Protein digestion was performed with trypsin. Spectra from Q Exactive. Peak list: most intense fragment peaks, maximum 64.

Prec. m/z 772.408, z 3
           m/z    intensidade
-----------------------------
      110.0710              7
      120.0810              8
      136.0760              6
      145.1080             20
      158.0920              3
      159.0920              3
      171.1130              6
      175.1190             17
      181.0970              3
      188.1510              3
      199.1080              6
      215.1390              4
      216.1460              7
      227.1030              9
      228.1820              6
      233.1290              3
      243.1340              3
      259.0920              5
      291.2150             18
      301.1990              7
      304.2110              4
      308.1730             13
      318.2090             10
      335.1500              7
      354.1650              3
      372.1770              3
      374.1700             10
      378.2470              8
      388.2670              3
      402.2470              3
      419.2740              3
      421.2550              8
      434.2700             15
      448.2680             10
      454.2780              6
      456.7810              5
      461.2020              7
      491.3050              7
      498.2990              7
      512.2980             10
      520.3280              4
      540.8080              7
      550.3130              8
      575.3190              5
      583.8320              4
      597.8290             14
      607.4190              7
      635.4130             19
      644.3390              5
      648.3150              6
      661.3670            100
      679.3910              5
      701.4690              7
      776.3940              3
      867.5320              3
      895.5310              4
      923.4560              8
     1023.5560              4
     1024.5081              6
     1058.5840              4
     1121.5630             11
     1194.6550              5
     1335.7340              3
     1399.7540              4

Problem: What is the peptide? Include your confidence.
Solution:
1. [+144.1021]-AFK[+144.1021]PYQGNPTFDPEFIR - 0.99

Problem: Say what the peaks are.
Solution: 175.12 y(1) +R, 661.37 y(5), 776.39 y(6) +D, 923.46 y(7) +F, 1024.51 y(8) +T, 1121.56 y(9) +P, 216.15 b(1) +[+144.1021]-A, 635.41 b(3) +FK[+144.1021], 318.21 b(3)²⁺, 895.53 b(5) +PY, 448.27 b(5)²⁺, 512.30 b(6)²⁺ +Q, 540.81 b(7)²⁺ +G, 1194.66 b(8) +N, 597.83 b(8)²⁺, 158.09 y(1)-NH3, 644.34 y(5)-NH3, 188.15 a(1), 607.42 a(3), 867.53 a(5), 171.11 int. PT-CO, 181.10 int. PT-H2O, 199.11 int. PT, 227.10 int. PE, 374.17 int. PEF, 461.20 int. PTFD, 120.08 imm. F, 136.08 imm. Y, 145.11 intact tag

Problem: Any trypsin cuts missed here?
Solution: Zero.

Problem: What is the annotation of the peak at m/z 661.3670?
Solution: m/z 661.3670 is assigned as y(5), that is, the last 5 residues (PEFIR), charge 1+.

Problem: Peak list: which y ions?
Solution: y1, y5, y6, y7, y8 and y9.